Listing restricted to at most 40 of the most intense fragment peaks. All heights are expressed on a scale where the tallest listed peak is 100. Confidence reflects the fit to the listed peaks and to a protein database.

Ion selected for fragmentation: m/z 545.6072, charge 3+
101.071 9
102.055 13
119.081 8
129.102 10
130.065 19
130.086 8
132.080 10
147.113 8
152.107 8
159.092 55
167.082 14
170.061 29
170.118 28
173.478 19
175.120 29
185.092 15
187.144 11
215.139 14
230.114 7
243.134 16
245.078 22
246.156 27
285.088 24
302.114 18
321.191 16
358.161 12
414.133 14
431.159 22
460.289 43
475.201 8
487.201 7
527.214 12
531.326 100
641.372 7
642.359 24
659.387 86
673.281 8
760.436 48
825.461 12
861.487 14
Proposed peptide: WDELETTTQAK[hydroxyisobutyryl]AR
Conf.: 90%
Mods: hydroxyisobutyrylation on K11 | Calculated mass: 1633.7948 Da | Intensity explained: 66% | Bonds covered: 10 of 12 | Protein match: Spectrin beta chain (Sptbn2, Q68FG2) | Species: Mus musculus | Order not shown by the fragments: W1-D2, L4-E5
Peak annotations: 101.07: imm. Q; 102.06: imm. E; 159.09: imm. W; 175.12: y1+; 215.14: internal EL-CO; 230.11: internal TQ; 243.13: internal EL; 245.08: internal DE; 246.16: y2+; 302.11: b2+; 358.16: internal DEL; 431.16: b3+; 460.29: y3+; 531.33: y4+; 642.36: y5-NH3+; 659.39: y5+; 673.28: b5+; 760.44: y6+; 861.49: y7+

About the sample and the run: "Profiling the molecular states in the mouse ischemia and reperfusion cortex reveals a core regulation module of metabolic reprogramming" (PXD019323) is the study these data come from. The sample is from Mus musculus. Protease for the digest: trypsin. Note that the data were acquired on Q Exactive Plus with HCD fragmentation.